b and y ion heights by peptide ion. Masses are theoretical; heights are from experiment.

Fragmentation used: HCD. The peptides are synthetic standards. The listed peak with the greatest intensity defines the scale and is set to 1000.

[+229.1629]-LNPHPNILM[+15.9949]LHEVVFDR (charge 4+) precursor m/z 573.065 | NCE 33
175.119 448 [y1]
343.254 103 [b1]
346.208 241 [b4 2+]
437.214 103 [y3]
451.230 241 [y7 2+]
451.756 138 [b6 2+]
457.297 1000 [b2]
508.298 241 [b7 2+]
509.289 241 [b11 3+]
533.617 207 [y13 3+]
536.283 310 [y4]
552.303 172 [b12 3+]
554.350 310 [b3]
564.840 172 [b8 2+]
635.351 483 [y5]
637.832 138 [y10 2+]
638.358 448 [b9 2+]
691.409 759 [b4]
694.374 69 [y11 2+]
751.395 172 [y12 2+]
764.394 552 [y6]
799.922 345 [y13 2+]
901.453 241 [y7]

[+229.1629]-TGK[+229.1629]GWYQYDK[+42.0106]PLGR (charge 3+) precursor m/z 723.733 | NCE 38
175.119 190 [y1]
232.140 80 [y2]
331.218 90 [b1]
345.224 30 [y3]
373.252 50 [b3 2+]
388.239 20 [b2]
401.763 80 [b4 2+]
442.277 300 [y4]
494.803 200 [b5 2+]
576.334 170 [b6 2+]
612.383 1000 [y5]
640.364 190 [b7 2+]
721.895 40 [b8 2+]
727.410 60 [y6]
745.497 20 [b3]
779.409 460 [b9 2+]
802.519 20 [b4]
864.461 90 [b10 2+]
890.473 110 [y7]
891.480 50 [y12 2+]
919.991 50 [y13 2+]
969.530 20 [b12 2+]
988.598 20 [b5]
998.041 30 [b13 2+]
1018.532 80 [y8]
1181.595 70 [y9]
1279.720 20 [b7]
1424.696 30 [y11]

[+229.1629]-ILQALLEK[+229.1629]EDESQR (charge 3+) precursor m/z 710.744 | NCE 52
175.119 730 [y1]
303.178 120 [y2]
343.254 1000 [b1]
390.210 350 [y3]
456.338 590 [b2]
519.252 490 [y4]
584.397 680 [b3]
634.279 100 [y5]
655.434 370 [b4]
763.322 40 [y6]
768.518 130 [b5]
881.602 30 [b6]
1010.645 20 [b7]
1120.580 10 [y7]

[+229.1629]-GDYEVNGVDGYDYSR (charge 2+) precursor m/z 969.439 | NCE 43
175.119 620 [y1]
262.151 100 [y2]
287.192 140 [b1]
402.219 1000 [b2]
425.214 940 [y3]
540.241 50 [y4]
565.282 290 [b3]
694.325 850 [b4]
703.305 40 [y5]
760.326 640 [y6]
793.393 180 [b5]
875.353 50 [y7]
907.436 130 [b6]
964.457 130 [b7]
1031.443 30 [y9]
1145.486 20 [y10]
1178.553 40 [b9]
1536.660 30 [y13]

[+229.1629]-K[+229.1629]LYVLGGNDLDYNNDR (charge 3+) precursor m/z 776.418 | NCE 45
175.119 730 [y1]
290.146 80 [y2]
294.218 620 [b1 2+]
350.760 730 [b2 2+]
404.189 70 [y3]
432.291 1000 [b3 2+]
481.826 320 [b4 2+]
518.232 90 [y4]
538.368 130 [b5 2+]
566.878 110 [b6 2+]
587.428 340 [b1]
595.389 70 [b7 2+]
652.411 50 [b8 2+]
681.295 730 [y5]
683.305 10 [y12 2+]
700.512 190 [b2]
709.924 150 [b9 2+]
796.322 120 [y6]
823.980 20 [b11 2+]
863.576 210 [b3]
909.406 210 [y7]
962.644 80 [b4]
1024.433 40 [y8]
1075.728 20 [b5]
1138.476 10 [y9]
1195.497 30 [y10]
1252.519 100 [y11]
1365.603 50 [y12]
1464.671 20 [y13]
1627.735 10 [y14]

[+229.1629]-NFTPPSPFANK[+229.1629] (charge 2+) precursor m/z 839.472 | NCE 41
344.213 1000 [b1]
376.276 290 [y1]
403.242 60 [y5 2+]
446.758 10 [y6 2+]
490.319 260 [y2]
491.282 700 [b2]
495.285 10 [y7 2+]
543.811 70 [y8 2+]
561.356 300 [y3]
592.329 460 [b3]
689.382 20 [b4]
708.424 90 [y4]
805.477 460 [y5]
873.467 30 [b6]
892.509 130 [y6]
989.562 190 [y7]
1086.615 260 [y8]
1187.662 10 [y9]

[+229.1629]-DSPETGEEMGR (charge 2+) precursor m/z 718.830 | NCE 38
175.119 565 [y1]
232.140 87 [y2]
345.197 1000 [b1]
363.181 565 [y3]
432.229 522 [b2]
492.223 304 [y4]
658.325 348 [b4]
678.288 87 [y6]
759.372 174 [b5]
779.335 261 [y7]
816.394 130 [b6]
908.378 43 [y8]
945.436 261 [b7]
1005.431 348 [y9]
1074.479 304 [b8]
1092.463 522 [y10]
1262.541 87 [b10]

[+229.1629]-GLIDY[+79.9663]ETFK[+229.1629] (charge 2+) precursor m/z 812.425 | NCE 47
287.192 1000 [b1]
376.276 550 [y1]
400.276 820 [b2]
513.360 220 [b3]
523.344 180 [y2]
624.392 140 [y3]
628.387 720 [b4]
753.434 60 [y4]
871.416 50 [b5]
996.464 40 [y5]
1000.459 50 [b6]

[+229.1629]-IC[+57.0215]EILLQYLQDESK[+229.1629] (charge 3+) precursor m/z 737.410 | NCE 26
376.276 533 [y1]
418.222 196 [y5 2+]
463.308 619 [y2]
474.764 152 [y6 2+]
592.350 446 [y3]
620.325 87 [y8 2+]
707.377 815 [y4]
745.412 304 [b4]
835.436 1000 [y5]
858.496 935 [b5]
948.520 337 [y6]
971.580 533 [b6]
1099.638 685 [b7]
1111.583 228 [y7]
1262.702 359 [b8]
1375.786 152 [b9]